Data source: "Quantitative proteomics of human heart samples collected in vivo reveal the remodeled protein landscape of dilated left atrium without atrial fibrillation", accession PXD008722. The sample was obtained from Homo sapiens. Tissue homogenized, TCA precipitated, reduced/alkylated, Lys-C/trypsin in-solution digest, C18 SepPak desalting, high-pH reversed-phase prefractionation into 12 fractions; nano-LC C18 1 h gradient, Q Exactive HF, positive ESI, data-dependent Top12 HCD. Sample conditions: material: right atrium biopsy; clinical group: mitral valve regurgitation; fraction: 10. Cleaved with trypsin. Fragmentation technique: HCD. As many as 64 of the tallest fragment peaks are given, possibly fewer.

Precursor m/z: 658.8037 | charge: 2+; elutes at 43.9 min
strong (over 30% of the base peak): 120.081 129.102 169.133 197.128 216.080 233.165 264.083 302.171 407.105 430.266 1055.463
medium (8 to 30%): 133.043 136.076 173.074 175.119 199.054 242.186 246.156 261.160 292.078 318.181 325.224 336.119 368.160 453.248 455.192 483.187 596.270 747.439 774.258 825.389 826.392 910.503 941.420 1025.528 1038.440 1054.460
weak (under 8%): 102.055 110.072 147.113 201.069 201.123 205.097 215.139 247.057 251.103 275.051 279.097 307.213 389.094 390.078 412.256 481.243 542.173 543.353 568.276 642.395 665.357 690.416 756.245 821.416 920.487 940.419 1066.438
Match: C[Carbamidomethyl]MDYGFIKPVS (prob. 0.99)
PTMs: carbamidomethylation on C1 | Formula: C59H89N13O17S2 | Theoretical neutral mass: 1315.5941 Da | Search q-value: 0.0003 | Species: Homo sapiens | Precursor neutral mass: 1315.593 Da
Peak assignments: [(407.105, "b3"), (264.083, "a2"), (120.081, "imm F"), (302.171, "y3"), (430.266, "y4"), (133.043, "a1"), (483.187, "DYGF internal"), (292.078, "b2"), (368.160, "YGF internal"), (336.119, "DYG internal"), (136.076, "imm Y"), (747.439, "y7"), (1025.528, "y9"), (774.258, "b6"), (325.224, "KPV internal"), (318.181, "GFI internal"), (910.503, "y8"), (481.243, "YGFI internal"), (389.094, "b3-H2O"), (412.256, "y4-H2O"), (543.353, "y5"), (756.245, "b6-H2O"), (690.416, "y6")]